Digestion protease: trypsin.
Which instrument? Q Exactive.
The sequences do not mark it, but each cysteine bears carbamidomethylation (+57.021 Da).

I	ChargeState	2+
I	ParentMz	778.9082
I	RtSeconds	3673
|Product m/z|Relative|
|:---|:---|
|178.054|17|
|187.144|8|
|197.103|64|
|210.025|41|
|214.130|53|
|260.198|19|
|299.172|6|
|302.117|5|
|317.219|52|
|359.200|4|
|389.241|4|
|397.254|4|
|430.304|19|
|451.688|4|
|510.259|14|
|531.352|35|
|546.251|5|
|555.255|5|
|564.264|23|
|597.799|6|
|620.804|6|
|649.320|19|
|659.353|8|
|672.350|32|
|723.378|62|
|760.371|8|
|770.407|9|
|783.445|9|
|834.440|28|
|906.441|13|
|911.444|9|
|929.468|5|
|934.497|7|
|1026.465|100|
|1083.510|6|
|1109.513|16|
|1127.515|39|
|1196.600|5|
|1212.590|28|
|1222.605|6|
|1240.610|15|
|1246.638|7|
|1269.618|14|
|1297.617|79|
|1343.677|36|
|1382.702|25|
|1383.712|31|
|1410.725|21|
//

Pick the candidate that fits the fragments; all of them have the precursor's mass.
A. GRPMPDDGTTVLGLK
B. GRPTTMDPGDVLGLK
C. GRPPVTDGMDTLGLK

Option: C; peptide: GRPPVTDGMDTLGLK.

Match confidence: 99%
Fragment annotation: 197.103 (b2-NH3) | 214.130 (b2) | 260.198 (y2) | 317.219 (y3) | 430.304 (y4) | 510.259 (internal PPVTD) | 531.352 (y5) | 555.255 (b11-H2O++) | 564.264 (b11++) | 620.804 (b12++) | 649.320 (b13++) | 672.350 (y13++) | 723.378 (b7) | 770.407 (precursor-NH3++) | 834.440 (y8) | 911.444 (b9) | 1026.465 (b10) | 1109.513 (b11-H2O) | 1127.515 (b11) | 1222.605 (b12-H2O) | 1240.610 (b12) | 1246.638 (y12) | 1297.617 (b13) | 1343.677 (y13) | 1410.725 (b14)